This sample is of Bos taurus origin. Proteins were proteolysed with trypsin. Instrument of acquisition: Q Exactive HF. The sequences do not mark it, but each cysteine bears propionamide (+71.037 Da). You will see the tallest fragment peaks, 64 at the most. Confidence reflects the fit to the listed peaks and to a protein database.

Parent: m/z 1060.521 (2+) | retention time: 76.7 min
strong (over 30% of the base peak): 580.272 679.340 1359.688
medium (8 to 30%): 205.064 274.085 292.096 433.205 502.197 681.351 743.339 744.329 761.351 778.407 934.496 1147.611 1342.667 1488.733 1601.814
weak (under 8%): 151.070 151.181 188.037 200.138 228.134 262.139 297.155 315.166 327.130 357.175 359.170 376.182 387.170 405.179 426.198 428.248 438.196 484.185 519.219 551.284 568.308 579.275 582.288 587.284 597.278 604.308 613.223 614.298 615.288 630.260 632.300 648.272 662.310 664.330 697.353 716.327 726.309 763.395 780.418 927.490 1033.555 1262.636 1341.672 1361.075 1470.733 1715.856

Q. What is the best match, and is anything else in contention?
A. GM[Oxidation]SLNLEPDNVGVVVFGNDK
How sure: almost certain
Could also be: n/a

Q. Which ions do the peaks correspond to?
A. internal-LN-CO (200.138), b_2 (205.064), internal-LN (228.134), y_2 (262.139), b_3-H2O (274.085), b_3 (292.096), internal-SLN-H2O (297.155), internal-SLN (315.166), internal-PDN (327.130), internal-NLE (357.175), y_3 (376.182), b_4-H2O (387.170), b_4 (405.179), internal-PDNV (426.198), internal-SLNL (428.248), y_4 (433.205), b_5-NH3 (502.197), b_5 (519.219), b_6-CH4SO (568.308), y_5 (580.272), internal-PDNVGV (582.288), a_6 (604.308), b_6-H2O (614.298), b_6 (632.300), y_6-NH3 (662.310), y_6 (679.340), b_7-CH4SO (697.353), b_7-H2O (743.339), b_7-NH3 (744.329), b_7 (761.351), y_7 (778.407), y_9 (934.496), y_11 (1147.611), y_12 (1262.636), y_13-H2O (1341.672), y_13-NH3 (1342.667), y_13 (1359.688), y_14-H2O (1470.733), y_14 (1488.733), y_15 (1601.814), y_16 (1715.856)